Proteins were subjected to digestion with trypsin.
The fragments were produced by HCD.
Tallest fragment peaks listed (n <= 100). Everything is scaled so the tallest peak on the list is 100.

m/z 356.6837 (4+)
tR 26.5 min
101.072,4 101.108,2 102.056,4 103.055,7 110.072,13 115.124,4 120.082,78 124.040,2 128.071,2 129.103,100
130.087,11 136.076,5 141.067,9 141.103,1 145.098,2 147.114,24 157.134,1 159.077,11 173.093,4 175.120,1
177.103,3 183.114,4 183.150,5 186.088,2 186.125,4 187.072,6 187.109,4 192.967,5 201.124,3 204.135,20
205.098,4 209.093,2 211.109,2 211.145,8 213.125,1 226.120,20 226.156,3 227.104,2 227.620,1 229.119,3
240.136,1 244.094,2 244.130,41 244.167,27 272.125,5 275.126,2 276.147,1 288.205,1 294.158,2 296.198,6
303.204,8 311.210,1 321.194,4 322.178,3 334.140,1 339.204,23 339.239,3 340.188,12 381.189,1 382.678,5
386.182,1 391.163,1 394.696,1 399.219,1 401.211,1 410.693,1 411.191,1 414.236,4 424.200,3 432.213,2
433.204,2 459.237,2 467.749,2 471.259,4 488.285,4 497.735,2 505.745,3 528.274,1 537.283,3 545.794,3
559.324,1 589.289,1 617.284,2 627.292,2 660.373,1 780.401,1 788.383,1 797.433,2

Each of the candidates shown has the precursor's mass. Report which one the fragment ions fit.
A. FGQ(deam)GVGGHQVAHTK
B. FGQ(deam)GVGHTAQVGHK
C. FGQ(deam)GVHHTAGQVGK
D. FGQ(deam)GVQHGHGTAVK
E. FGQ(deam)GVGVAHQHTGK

FGQ(deam)GVHHTAGQVGK, listed as C. Looking at matched b and y ions, we get 6 for A, 6 for B, 16 for C, 6 for D and 7 for E.

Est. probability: 0.99
Peak labels:
  101.072 imm(Q)
  101.108 imm(K)
  110.072 imm(H)
  120.082 imm(F)
  129.103 y1-H2O+
  130.087 y1-NH3+
  147.114 y1+
  177.103 a2+
  186.125 y2-H2O+
  187.109 y2-NH3+
  204.135 y2+
  205.098 b2+
  244.094 int(GQ(deam)G)
  294.158 int(GVH)
  303.204 y3+
  322.178 y7-NH3++
  334.140 b3+
  382.678 b7++
  391.163 b4+
  399.219 y8++
  414.236 y4-NH3+
  424.200 b8-H2O++
  433.204 b8++
  459.237 y9-NH3++
  467.749 y9++
  471.259 y5-NH3+
  488.285 y5+
  537.283 y11-NH3++
  545.794 y11++
  559.324 y6+
  627.292 b6+
  660.373 y7+
  780.401 y8-NH3+
  797.433 y8+